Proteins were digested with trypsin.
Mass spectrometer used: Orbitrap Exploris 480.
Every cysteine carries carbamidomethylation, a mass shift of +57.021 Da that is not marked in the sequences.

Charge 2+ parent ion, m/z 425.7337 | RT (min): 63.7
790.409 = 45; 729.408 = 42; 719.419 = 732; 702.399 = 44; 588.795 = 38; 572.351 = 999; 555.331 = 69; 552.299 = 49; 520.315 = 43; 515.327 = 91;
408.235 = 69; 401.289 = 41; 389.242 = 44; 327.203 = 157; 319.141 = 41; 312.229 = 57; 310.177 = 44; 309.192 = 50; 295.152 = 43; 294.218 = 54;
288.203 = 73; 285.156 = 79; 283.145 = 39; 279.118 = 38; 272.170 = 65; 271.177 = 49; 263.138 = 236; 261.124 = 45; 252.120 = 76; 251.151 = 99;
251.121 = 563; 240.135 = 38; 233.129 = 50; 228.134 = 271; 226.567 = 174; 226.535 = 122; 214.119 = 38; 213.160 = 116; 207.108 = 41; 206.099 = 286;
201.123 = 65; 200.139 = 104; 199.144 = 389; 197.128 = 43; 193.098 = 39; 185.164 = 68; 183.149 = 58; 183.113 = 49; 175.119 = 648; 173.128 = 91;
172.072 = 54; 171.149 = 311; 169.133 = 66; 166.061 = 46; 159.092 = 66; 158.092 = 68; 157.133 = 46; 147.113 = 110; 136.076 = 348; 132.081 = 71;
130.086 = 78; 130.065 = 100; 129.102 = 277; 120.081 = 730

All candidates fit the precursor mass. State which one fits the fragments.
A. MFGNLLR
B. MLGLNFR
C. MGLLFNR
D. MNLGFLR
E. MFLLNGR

It's A: MFGNLLR. b and y ions with a match: 7 for A, 2 for B, 2 for C, 3 for D and 4 for E.

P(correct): 0.99
Labelled peaks: 572.351 y(5); 719.419 y(6); 120.081 immonium F; 175.119 y(1); 251.121 a(2); 228.134 internal NL; 200.139 internal NL-28; 515.327 y(4); 285.156 internal GNL; 288.203 y(2); 555.331 y(5)-17; 158.092 y(1)-17; 172.072 internal GN; 271.177 y(2)-17; 702.399 y(6)-17; 319.141 internal FGN; 401.289 y(3); 279.118 b(2)